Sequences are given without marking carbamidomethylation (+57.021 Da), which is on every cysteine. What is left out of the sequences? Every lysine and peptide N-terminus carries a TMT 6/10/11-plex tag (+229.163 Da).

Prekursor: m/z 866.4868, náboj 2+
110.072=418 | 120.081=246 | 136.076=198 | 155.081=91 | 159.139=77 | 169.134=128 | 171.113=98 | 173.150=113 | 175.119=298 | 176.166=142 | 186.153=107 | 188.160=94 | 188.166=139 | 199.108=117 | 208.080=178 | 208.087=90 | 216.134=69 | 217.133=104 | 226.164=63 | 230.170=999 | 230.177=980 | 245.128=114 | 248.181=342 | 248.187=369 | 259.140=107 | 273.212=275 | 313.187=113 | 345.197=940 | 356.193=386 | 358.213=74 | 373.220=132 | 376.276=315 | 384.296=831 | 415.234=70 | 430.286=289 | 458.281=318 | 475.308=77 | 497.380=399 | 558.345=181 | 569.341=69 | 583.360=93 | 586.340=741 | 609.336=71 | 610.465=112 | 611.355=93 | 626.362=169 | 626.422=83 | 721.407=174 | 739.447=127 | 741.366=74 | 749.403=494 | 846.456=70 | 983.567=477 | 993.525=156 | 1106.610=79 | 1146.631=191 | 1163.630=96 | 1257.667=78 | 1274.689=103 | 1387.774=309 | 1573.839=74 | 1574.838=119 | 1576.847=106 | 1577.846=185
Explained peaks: 175.119 is y1 +R; 373.220 is y3 +PT; 569.341 is y5 +PV; 626.362 is y6 +G; 739.447 is y7 +L; 983.567 is y9 +PF; 1146.631 is y10 +Y; 1274.689 is y11 +Q; 1387.774 is y12 +I; 345.197 is b1 +D; 458.281 is b2 +I; 586.340 is b3 +Q; 749.403 is b4 +Y; 846.456 is b5 +P; 993.525 is b6 +F; 1106.610 is b7 +L; 1163.630 is b8 +G; 259.140 is y2-NH3; 356.193 is y3-NH3; 609.336 is y6-NH3; 1257.667 is y11-NH3; 430.286 is a2; 558.345 is a3; 721.407 is a4; 155.081 is internal GP; 171.113 is internal LG; 199.108 is internal PT; 217.133 is internal PF-CO; 245.128 is internal PF; 358.213 is internal PFL; 415.234 is internal PFLG; 611.355 is internal PFLGPV; 120.081 is imm. F; 136.076 is imm. Y; 230.170 is cleaved tag
Suggested sequence: DIQYPFLGPVPTR, 99%
Chemical formula: C79[13C]4H127N18[15N]O21 | Source protein: N-alpha-acetyltransferase 25, NatB auxiliary subunit (NAA25, Q14CX7) | Protein's organism: Homo sapiens | Neutral mass: 1730.959 Da

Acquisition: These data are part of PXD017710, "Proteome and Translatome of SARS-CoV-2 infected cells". Sample species: Homo sapiens. Sample details: run type: fraction series; material: cells; fraction: 6. The digestion used trypsin. Fragmentation: HCD; instrument: Q Exactive HF.